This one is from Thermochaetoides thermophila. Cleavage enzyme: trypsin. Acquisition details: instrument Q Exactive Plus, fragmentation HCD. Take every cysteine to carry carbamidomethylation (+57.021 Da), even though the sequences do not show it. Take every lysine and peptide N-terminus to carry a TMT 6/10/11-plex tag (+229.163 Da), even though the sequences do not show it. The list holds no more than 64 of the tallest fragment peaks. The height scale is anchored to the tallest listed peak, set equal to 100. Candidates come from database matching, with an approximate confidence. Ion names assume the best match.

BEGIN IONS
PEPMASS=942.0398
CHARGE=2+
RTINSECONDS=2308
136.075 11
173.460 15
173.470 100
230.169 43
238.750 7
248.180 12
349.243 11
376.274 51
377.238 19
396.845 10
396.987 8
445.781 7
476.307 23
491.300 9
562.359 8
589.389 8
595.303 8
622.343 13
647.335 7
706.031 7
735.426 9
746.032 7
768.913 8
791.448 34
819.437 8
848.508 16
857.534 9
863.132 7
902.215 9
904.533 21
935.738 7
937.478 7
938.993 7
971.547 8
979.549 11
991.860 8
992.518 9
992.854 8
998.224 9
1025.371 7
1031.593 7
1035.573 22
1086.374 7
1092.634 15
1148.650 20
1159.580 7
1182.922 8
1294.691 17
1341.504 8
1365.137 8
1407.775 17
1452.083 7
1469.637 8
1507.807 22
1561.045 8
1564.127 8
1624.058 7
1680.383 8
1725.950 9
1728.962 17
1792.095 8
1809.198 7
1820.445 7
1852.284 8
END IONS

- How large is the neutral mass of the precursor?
  Evaluating 2 × (m/z − 1.00728) gives 1882.065 Da.

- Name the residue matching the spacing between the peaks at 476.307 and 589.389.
  A residue mass of 113.084, that of leucine or isoleucine (L/I), matches the observed gap of 113.082.

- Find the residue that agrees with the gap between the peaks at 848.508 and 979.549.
  The gap comes to 131.041. The residue that fits is methionine (M), residue mass 131.040.

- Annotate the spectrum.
  y1 +K	376.274
y2 +D	491.300
y3 +M	622.343
y4 +L	735.426
y5 +L	848.508
y6 +M	979.549
y7 +L	1092.634
y9 +SD	1294.691
y10 +L	1407.775
b1 +F	377.238
b2 +V	476.307
b3 +L	589.389
b5 +SD	791.448
b6 +L	904.533
b7 +M	1035.573
b8 +L	1148.650
b11 +LMD	1507.807
a1	349.243
tag ion	230.169

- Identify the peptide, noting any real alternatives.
  FVLSDLMLLMDK 0.99

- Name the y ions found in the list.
  y1, y2, y3, y4, y5, y6, y7, y9 and y10.

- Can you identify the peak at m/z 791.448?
  It is b5 at m/z 791.448: the first 5 residues (FVLSD), charge 1+.